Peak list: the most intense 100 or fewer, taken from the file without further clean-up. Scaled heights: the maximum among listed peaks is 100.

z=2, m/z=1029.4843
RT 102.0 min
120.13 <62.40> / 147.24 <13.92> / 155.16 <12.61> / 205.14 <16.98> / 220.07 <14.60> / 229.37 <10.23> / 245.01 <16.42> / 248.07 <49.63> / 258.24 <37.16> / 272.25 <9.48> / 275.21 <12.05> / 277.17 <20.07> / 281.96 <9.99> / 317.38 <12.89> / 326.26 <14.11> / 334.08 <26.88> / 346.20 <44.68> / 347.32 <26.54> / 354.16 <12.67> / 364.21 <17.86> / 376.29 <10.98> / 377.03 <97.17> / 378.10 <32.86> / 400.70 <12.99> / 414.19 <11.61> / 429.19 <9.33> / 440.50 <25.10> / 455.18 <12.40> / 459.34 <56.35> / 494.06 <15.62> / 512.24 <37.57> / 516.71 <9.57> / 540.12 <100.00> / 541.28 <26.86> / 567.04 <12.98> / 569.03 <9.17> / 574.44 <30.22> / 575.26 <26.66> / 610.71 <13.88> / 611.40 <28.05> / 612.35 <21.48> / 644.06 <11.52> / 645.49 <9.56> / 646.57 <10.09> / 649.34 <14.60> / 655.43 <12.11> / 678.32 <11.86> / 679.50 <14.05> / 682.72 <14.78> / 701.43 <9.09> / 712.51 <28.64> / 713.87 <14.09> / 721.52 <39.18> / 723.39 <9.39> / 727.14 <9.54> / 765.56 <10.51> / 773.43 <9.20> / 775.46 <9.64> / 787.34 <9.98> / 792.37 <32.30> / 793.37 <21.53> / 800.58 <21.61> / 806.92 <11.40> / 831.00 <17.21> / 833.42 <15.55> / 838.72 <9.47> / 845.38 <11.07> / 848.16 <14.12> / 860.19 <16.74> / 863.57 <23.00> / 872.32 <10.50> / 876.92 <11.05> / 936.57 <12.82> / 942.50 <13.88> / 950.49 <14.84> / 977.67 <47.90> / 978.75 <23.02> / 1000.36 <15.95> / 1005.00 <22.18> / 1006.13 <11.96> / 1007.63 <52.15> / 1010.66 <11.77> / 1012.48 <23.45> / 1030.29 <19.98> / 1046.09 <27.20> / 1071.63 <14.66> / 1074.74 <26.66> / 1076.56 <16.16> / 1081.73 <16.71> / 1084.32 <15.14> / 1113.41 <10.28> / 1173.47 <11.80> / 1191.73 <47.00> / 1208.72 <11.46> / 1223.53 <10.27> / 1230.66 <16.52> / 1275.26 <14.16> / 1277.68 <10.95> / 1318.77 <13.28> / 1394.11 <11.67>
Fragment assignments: imm F (120.13), y1 (147.24), a2 (220.07), b2 (248.07), y2 (275.21), y3 (346.20), b3 (377.03), b3+i (378.10), y4 (459.34), a4 (512.24), b4 (540.12), b4+i (541.28), y5 (574.44), b5 (611.40), y6 (721.52), y7-NH3 (775.46), y7 (792.37), y7+i (793.37), y8 (863.57), y9 (977.67), y9+i (978.75), y10 (1076.56), y12 (1318.77)
ID: [+43.0058]-GFEYAEQNVNAAFDLAQK
How sure: 0.90
Close rivals: -
PTMs: carbamylation on the N-terminus
Error: +2.4 ppm
Explained intensity: 41%
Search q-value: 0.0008
Observed mass: 2056.954 Da
Residues whose order the peaks leave open: G1-F2, Q7-N8

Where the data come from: Species of origin: Methylorubrum extorquens PA1. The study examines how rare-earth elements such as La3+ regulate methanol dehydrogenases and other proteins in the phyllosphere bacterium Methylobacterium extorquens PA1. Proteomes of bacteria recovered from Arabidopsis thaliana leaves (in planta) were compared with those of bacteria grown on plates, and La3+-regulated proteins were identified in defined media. Proteins were cut into peptides with trypsin. Run on Orbitrap Fusion, fragmented with HCD. Fragment m/z values are accurate only to about 0.5.